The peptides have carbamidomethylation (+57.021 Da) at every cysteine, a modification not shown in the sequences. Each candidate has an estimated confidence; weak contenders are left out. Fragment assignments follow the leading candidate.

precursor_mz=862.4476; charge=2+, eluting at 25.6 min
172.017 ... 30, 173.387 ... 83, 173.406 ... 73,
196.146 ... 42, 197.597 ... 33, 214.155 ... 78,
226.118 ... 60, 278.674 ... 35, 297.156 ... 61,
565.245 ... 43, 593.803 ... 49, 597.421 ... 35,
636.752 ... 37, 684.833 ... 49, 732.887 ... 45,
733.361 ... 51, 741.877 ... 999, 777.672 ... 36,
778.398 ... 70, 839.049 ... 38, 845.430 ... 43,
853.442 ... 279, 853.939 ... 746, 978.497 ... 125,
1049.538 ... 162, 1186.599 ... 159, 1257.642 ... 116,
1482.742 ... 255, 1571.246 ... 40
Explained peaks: 978.497: y9, 1049.538: y10 +A, 1186.599: y11 +H, 593.803: y11(2+), 1257.642: y12 +A, 1482.742: y14 +PQ, 741.877: y14(2+), 684.833: y13-17(2+), 733.361: y14-17(2+), 214.155: a2, 853.442: precursor-18(2+), 853.939: precursor-17(2+), 226.118: int(PQ), 297.156: int(PQA)
Interpretation: QIPQAHASLTSGTWAR
ID confidence: probable
Mods: none
Formula: C75H118N24O23
Calculated mass: 1722.8802 Da
Cleavages seen: 5 of 15
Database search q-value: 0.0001
Protein: D-3-phosphoglycerate dehydrogenase (serA, A0A0D8FW32)
Residues: 115-130
Precursor neutral mass: 1722.881 Da

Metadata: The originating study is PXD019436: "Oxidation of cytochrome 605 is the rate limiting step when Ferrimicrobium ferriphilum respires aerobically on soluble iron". The sample was sourced from Ferrimicrobium acidiphilum DSM 19497. Sample conditions: run type: fraction series; strain: DSM 19497; material: cells; fraction: basic reverse phase fraction 11. The protease here was trypsin. Fragment spectra were generated by HCD and measured on Orbitrap Fusion.